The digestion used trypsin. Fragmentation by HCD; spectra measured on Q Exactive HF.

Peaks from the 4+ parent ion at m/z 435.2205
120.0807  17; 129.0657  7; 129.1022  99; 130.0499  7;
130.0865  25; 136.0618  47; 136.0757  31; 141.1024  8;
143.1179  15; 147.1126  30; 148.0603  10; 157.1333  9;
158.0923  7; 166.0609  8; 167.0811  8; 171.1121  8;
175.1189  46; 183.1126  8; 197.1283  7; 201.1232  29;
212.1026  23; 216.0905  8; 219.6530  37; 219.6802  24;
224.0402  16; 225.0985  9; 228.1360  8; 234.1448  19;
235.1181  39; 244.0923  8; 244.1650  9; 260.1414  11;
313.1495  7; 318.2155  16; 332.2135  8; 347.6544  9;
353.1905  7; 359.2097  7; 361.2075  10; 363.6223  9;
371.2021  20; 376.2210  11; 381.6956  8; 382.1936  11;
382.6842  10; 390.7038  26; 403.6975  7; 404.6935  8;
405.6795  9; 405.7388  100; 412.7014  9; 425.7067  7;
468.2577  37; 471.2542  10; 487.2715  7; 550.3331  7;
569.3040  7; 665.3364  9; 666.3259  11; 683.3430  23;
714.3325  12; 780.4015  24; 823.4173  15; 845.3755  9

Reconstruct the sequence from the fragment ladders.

Taking the precursor at m/z 435.2205 with its charge of 4+, we get a neutral mass of 1736.853 Da.

y ladder as read from the C-terminus, with water plus a proton (19.018) as the base:
y1 147.1126: +128.0948 = K
y2 234.1448: +87.0322 = S
y3 371.2021: +137.0573 = H
y4 468.2577: +97.0556 = P
y5 569.3040: +101.0463 = T
y6 683.3430: +114.0390 = N
y7 780.4015: +97.0585 = P
What is left from the last y ion to MH+: 957.46 = an unresolved gap

For the b series, read from the N-terminus and start from a proton (1.007):
b2 260.1414: +259.1341 = perhaps K + M (order unknown)
b3 359.2097: +99.0683 = V
b4 487.2715: +128.0618 = Q
b? 845.3755: +358.1040 = an unresolved gap

b 845.3755 plus y 780.4015 differs from the neutral mass plus two protons by 113.09 = L/I

Sequence with mass gaps: {259.1341}VQ{358.1040}LPNTPHSK. L = Leu or Ile.

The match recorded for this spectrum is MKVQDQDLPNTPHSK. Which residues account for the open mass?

- MK: calculated 259.135, observed 259.1341
- DQD: calculated 358.112, observed 358.1040
Total: 1736.852 Da calculated, 1736.853 Da from the precursor.

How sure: 99%
Peak labels: y1-H2O at 129.1022; y1-NH3 at 130.0865; y1 at 147.1126; y2 at 234.1448; b2 at 260.1414; internal-PNT at 313.1495; y3-H2O at 353.1905; b3 at 359.2097; y3 at 371.2021; y7-H2O++ at 381.6956; y7-NH3++ at 382.1936; y7++ at 390.7038; y4 at 468.2577; internal-KVQD at 471.2542; b4 at 487.2715; y5 at 569.3040; y6-H2O at 665.3364; y6-NH3 at 666.3259; y6 at 683.3430; y7 at 780.4015; b7 at 845.3755